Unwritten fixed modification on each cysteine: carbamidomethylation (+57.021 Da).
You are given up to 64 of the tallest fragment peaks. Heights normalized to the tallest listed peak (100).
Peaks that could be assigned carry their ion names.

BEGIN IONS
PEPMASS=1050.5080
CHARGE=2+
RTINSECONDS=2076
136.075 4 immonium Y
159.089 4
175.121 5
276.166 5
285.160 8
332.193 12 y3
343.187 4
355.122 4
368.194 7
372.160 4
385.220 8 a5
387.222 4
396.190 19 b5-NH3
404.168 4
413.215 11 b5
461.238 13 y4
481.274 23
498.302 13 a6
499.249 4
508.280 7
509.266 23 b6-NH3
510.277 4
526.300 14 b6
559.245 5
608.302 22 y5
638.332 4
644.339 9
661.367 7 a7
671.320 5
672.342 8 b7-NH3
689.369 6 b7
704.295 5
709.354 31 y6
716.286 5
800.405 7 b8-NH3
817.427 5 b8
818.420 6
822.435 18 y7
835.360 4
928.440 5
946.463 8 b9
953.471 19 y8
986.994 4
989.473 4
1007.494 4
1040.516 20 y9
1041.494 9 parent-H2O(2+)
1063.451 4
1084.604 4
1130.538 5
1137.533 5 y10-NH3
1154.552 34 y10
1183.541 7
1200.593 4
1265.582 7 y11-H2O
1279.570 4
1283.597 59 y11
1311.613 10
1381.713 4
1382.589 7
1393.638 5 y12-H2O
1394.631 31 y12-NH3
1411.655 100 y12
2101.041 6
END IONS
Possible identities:
1. AGLGNLYQENSMLTFEGQK	confident
Modifications: none
Molecular formula: C91H142N24O31S
Monoisotopic mass: 2098.9994 Da
Precursor mass error: +1.0 ppm
Share of listed intensity explained: 71%
Bonds covered: 12 of 18
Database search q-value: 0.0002
Protein match: Nuclear transport factor 2-like (E5676_scaffold130G001580, A0A5D3CYL8)
Species: Cucumis melo
Neutral mass: 2099.001 Da
Stretches of unproven order: A1-N5, G17-K19

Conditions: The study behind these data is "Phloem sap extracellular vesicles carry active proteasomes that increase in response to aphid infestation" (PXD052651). Sample source (organism): Cucumis melo var. momordica. Sample details: material: phloem sap extracellular vesicles. Enzyme: trypsin. Instrument: TripleTOF 5600.